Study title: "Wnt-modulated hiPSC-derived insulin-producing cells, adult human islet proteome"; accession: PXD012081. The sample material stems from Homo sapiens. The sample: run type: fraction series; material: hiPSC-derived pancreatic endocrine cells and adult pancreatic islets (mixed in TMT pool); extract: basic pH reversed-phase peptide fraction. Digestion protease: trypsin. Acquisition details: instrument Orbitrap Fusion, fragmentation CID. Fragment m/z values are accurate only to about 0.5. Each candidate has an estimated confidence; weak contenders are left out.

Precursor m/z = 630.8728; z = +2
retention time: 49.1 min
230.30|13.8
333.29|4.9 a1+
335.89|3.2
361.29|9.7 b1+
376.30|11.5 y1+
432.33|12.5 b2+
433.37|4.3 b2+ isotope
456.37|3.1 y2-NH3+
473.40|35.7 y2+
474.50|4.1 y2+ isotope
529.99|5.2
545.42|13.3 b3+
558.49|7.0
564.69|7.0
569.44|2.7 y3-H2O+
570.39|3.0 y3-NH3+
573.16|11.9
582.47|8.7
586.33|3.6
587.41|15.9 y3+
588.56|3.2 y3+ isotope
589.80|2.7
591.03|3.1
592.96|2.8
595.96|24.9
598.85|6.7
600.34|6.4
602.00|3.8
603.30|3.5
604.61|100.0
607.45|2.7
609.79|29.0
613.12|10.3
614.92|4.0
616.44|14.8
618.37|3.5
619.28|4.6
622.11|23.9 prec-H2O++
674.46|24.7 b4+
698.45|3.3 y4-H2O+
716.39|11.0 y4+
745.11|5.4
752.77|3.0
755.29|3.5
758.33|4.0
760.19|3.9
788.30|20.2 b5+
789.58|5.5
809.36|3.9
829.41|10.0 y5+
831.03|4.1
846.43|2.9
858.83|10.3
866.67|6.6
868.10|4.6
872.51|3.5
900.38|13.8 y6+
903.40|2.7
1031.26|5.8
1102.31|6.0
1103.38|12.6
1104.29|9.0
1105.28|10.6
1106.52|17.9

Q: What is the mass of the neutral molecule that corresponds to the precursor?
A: Computed: 1259.731 Da. Method: (m/z − 1.00728) × 2.

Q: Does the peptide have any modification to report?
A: Affirmative: a TMT 6/10/11-plex tag on the N-terminus and a TMT 6/10/11-plex tag on K7.

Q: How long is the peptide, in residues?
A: Number of residues: 7.

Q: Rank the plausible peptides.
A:
- (tmt)-MALENPK(tmt) (0.99)

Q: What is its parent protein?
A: Transcription factor SOX-3 (SOX3, P41225), residues 157 to 163.

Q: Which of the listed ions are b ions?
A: b1, b2, b3, b4 and b5.

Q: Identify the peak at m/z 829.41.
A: The identity of the m/z 829.41 peak is y5+: the last 5 residues (LENPK), charge 1+.